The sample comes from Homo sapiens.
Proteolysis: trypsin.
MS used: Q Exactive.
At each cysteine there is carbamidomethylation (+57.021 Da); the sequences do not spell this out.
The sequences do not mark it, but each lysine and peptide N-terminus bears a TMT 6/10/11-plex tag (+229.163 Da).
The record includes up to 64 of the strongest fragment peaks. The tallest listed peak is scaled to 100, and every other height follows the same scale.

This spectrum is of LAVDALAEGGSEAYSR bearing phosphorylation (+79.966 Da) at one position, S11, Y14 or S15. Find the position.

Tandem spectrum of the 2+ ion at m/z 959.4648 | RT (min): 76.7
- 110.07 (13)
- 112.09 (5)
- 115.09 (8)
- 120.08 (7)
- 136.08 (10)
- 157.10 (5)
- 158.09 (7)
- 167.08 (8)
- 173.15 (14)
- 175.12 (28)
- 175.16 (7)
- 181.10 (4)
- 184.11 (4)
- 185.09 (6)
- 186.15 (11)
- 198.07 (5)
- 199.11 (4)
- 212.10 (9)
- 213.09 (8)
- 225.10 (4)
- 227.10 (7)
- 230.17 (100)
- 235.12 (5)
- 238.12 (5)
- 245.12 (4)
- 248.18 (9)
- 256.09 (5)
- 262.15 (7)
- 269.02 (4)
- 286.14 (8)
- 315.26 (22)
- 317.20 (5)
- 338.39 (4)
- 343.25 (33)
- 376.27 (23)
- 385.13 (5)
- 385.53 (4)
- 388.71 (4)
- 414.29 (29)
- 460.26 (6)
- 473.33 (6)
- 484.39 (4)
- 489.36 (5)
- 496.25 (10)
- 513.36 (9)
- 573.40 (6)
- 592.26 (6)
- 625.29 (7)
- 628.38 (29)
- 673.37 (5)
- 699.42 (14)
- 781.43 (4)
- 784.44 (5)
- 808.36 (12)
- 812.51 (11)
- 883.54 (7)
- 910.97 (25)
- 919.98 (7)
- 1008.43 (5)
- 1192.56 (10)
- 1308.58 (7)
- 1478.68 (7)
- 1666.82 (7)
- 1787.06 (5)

The position is S11, as in LAVDALAEGGS[Phospho]EAYSR. Evidence: y(4) at 496.25 and y(5) at 625.29. Fits S11. Does not fit Y14. S11, not S15, is consistent with y(2) at 262.15, y(4) at 496.25 and y(5) at 625.29.

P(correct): 0.99
Peaks accounted for: Imm-R-NH3 at 112.09; Imm-Y at 136.08; y(1)-NH3 at 158.09; y(1) at 175.12; tag ion at 230.17; y(2)-NH3 at 245.12; y(2) at 262.15; int. AVD at 286.14; a(1) at 315.26; b(1) at 343.25; b(2) at 414.29; y(4) at 496.25; b(3) at 513.36; y(5) at 625.29; b(4) at 628.38; b(5) at 699.42; y(8)-H3PO4 at 808.36; b(6) at 812.51; b(7) at 883.54; y(10)-H3PO4 at 1008.43; y(12)-H3PO4 at 1192.56